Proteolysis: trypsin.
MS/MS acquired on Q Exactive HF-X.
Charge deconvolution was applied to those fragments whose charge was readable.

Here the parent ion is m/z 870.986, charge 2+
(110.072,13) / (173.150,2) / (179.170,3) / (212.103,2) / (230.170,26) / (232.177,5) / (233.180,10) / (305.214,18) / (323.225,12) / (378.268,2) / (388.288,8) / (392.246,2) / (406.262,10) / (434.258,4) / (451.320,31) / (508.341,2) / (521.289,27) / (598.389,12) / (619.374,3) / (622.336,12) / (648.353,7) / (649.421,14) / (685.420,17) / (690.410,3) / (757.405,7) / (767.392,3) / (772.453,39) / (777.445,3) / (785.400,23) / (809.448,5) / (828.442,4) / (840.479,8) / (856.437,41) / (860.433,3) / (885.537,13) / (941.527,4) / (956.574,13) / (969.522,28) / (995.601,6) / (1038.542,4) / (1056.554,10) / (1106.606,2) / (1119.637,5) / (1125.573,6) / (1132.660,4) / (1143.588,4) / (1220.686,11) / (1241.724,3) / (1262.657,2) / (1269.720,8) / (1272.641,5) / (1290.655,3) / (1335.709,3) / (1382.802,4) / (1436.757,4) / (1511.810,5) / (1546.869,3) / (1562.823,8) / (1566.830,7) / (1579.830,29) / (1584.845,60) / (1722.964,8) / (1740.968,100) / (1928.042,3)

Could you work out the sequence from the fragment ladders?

The precursor ion at m/z 870.986 carries charge 2+, so its neutral mass is 1739.957 Da.

Reading from the C-terminal end, the y series starts at water plus a proton (19.018):
y1 451.320: +432.302 = K(+304.21)
y2 598.389: +147.069 = F
y3 685.420: +87.031 = S
y4 772.453: +87.033 = S
y5 885.537: +113.084 = L/I
y6 956.574: +71.037 = A
y7 1119.637: +163.063 = Y
y8 1220.686: +101.049 = T
y9 1335.709: +115.023 = D
The gap from the last y ion to the whole peptide (MH+) is 405.26, which corresponds to T with the terminal +304.21

b fragments, read from the N-terminus, starting with one proton (1.007):
b1 406.262: +405.255 = T with the terminal +304.21
b2 521.289: +115.027 = D
b3 622.336: +101.047 = T
b4 785.400: +163.064 = Y
b5 856.437: +71.037 = A
b6 969.522: +113.085 = L/I
b7 1056.554: +87.032 = S
b8 1143.588: +87.034 = S
b9 1290.655: +147.067 = F
Last b -> MH+ - H2O (whole peptide): 432.30 = K(+304.21)

We match the spectrum to [TMTpro]-TDTYAISSFK[TMTpro], calculated mass 1739.959 Da. The masses do not tell L from I, so that choice is not read from the ladders.

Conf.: 99%
Marked peaks:
1740.97  prec
856.44  b5
772.45  y4
451.32  y1
969.52  b6
521.29  b2
785.40  b4
305.21  whole tag
685.42  y3
885.54  y5
956.57  y6
622.34  b3
598.39  y2
1220.69  y8
1056.55  b7
406.26  b1
757.41  a4
1125.57  b8-H2O
1272.64  b9-H2O
1119.64  y7
1038.54  b7-H2O
828.44  a5
941.53  a6
1143.59  b8
767.39  b4-H2O
1335.71  y9
1290.66  b9
1262.66  a9
378.27  a1